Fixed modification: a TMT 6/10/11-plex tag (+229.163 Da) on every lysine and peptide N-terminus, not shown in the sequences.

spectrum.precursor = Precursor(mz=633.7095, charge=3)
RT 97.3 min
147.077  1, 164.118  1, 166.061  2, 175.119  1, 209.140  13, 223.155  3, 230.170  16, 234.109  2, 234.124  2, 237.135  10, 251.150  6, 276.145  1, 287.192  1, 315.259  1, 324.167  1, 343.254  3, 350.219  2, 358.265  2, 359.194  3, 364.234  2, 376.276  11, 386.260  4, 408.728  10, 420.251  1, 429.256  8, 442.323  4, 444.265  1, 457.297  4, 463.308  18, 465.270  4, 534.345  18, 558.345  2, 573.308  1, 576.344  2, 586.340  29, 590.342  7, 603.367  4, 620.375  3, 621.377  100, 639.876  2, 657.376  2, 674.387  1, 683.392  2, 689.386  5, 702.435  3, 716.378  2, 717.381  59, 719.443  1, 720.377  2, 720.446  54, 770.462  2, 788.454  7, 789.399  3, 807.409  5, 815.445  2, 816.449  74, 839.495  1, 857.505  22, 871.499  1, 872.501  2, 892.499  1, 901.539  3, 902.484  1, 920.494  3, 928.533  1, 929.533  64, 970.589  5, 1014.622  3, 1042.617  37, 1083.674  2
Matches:
  GVAEMVLLHVSASK [very high]
Modifications: only the fixed ones
Elemental formula: C79[13C]8H149N19[15N]2O23S
Theoretical neutral mass: 1898.1065 Da
Precursor mass error: +0.1 ppm
Explained intensity: 90%
Bond coverage: 13 of 13
Source protein: MIP15866p (Rya-r44F-RA, D3DMM5)
Location: 225-238
Species: Drosophila melanogaster
Measured neutral mass: 1898.107 Da
Peaks accounted for:
376.28,y1
463.31,y2
534.35,y3
621.38,y4
720.45,y5
857.51,y6
429.26,y6^2
970.59,y7
1083.67,y8
287.19,b1
386.26,b2
457.30,b3
586.34,b4
717.38,b5
816.45,b6
929.53,b7
1042.62,b8
590.34,b9^2
639.88,b10^2
683.39,b11^2
223.16,y2-H2O^2
603.37,y4-H2O
702.44,y5-H2O
839.50,y6-H2O
420.25,y6-H2O^2
674.39,b11-H2O^2
358.27,a2
558.35,a4
689.39,a5
788.45,a6
901.54,a7
1014.62,a8
209.14,int. HV-CO
237.14,int. HV
251.15,int. LH
324.17,int. HVS
350.22,int. LHV
364.23,int. LLH
230.17,cleaved tag

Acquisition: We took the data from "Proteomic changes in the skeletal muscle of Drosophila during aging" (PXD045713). The sample was sourced from Drosophila melanogaster. Sample details: run type: fraction series; strain: w1118; material: thorax (skeletal muscle), male; mixed conditions: age 1 week and 8 weeks; fraction: 15. The proteins underwent trypsin digestion. These are HCD spectra acquired on Orbitrap Fusion.